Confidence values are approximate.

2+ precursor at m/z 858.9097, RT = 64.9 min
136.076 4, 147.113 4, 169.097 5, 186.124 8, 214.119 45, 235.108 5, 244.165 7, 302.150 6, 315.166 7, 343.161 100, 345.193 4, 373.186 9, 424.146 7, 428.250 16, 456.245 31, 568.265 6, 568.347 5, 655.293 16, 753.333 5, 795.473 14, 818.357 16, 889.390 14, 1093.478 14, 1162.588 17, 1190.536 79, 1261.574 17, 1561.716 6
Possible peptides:
#1 [+57.0215]-VGEIAPGFAYSEYEK 70%
Measured neutral mass: 1715.805 Da
Fragment ions:
136.076 4 (immonium Y), 147.113 4 (y_1), 169.097 5 (int. AP), 186.124 8 (a_2), 214.119 45 (b_2), 235.108 5 (int. AY), 244.165 7 (unknown), 302.150 6 (int. PGF), 315.166 7 (a_3), 343.161 100 (b_3), 345.193 4 (unknown), 373.186 9 (int. APGF), 424.146 7 (unknown), 428.250 16 (a_4), 456.245 31 (b_4), 568.265 6 (y_4), 568.347 5 (unknown), 655.293 16 (y_5), 753.333 5 (unknown), 795.473 14 (unknown), 818.357 16 (y_6), 889.390 14 (y_7), 1093.478 14 (y_9), 1162.588 17 (unknown), 1190.536 79 (y_10), 1261.574 17 (y_11), 1561.716 6 (unknown)

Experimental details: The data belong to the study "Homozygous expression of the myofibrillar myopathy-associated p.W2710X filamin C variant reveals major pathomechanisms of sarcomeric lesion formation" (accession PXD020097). The sample material stems from Mus musculus. The sample: material: soleus muscle fiber sarcoplasm, laser-microdissected; extract: tryptic digest. Proteins were cut into peptides with trypsin. Note that the instrument was Q Exactive.